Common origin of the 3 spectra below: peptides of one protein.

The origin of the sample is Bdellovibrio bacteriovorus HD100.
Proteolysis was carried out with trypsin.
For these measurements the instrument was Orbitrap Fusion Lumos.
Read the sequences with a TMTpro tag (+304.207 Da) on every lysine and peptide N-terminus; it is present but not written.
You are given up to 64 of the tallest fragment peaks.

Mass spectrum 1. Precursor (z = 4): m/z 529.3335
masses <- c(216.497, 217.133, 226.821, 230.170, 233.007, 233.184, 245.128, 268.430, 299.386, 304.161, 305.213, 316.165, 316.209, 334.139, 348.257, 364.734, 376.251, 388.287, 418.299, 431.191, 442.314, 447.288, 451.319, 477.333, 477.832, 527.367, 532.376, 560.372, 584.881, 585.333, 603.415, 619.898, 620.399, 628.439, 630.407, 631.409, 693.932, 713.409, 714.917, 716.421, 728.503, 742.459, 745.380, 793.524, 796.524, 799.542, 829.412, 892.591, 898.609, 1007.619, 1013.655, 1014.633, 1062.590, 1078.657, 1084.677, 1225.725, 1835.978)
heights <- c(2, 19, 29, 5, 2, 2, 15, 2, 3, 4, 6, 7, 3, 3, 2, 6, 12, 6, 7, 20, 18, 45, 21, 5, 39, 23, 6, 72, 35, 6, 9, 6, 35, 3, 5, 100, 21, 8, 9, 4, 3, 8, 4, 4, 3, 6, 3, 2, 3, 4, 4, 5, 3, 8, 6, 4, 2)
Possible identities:
- AALAPFADVAKK (very strong, 99%)
What each peak is:
internal PF-CO 217.133
internal PF 245.128
cleaved tag 305.213
internal APF 316.165
internal FAD 334.139
a1 348.257
b1 376.251
internal PFAD 431.191
y2 2+ 442.314
b2 447.288
y1 451.319
y3 2+ 477.832
y4 2+ 527.367
a3 532.376
b3 560.372
y5 2+ 584.881
a4 603.415
y6 2+ 620.399
b4 631.409
y7 2+ 693.932
y8 2+ 742.459

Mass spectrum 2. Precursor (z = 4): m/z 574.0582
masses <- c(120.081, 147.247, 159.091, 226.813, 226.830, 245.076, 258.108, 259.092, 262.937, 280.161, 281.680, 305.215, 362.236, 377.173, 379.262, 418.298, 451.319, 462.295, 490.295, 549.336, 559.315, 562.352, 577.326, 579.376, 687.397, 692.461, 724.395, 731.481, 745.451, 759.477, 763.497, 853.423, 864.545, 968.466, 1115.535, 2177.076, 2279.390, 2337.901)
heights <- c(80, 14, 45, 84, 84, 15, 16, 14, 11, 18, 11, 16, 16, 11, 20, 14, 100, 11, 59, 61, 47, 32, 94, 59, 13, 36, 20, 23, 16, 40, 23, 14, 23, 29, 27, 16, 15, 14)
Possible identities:
- GQSFEDFWQTALQK (very strong, 99%)
What each peak is:
immonium F 120.081
immonium W 159.091
internal ED 245.076
y2-NH3 2+ 281.680
cleaved tag 305.215
b1 362.236
y1 451.319
a2 462.295
b2 490.295
a3 549.336
b3-H2O 559.315
y2-NH3 562.352
b3 577.326
y2 579.376
y3 692.461
b4 724.395
y4 763.497
y5 864.545
b6 968.466
b7 1115.535

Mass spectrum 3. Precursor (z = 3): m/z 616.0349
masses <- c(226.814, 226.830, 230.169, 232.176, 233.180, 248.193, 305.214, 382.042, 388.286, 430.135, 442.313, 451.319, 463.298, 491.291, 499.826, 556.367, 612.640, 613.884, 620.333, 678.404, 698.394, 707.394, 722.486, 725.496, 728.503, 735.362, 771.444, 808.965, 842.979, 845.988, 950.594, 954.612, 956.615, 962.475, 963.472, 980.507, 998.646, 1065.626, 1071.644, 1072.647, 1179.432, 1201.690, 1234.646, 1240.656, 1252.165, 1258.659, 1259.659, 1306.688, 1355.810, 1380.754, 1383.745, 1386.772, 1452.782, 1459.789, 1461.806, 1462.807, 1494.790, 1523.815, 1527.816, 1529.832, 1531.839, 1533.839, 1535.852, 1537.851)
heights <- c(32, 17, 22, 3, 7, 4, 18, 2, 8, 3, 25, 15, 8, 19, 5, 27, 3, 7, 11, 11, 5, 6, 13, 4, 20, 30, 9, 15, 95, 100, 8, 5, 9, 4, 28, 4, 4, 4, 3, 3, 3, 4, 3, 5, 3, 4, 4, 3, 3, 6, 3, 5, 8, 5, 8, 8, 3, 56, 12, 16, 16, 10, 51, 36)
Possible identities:
- WEDLDKK (very strong, 99%)
What each peak is:
cleaved tag 305.214
y2 2+ 442.313
y1 451.319
a1 463.298
b1 491.291
y3 2+ 499.826
y4 2+ 556.367
y5 2+ 613.884
b2 620.333
y6 2+ 678.404
b6 2+ 698.394
b3 735.362
b5 963.472
y3 998.646
y6 1355.810

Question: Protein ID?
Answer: Molybdopterin oxidoreductase, iron-sulfur binding subunit (hmoA, Q6MML9).

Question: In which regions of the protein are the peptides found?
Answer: WEDLDKK (173-179), AALAPFADVAKK (338-349), GQSFEDFWQTALQK (560-573).

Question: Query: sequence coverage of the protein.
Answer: Covered: 33 of 1033 residues = 3%.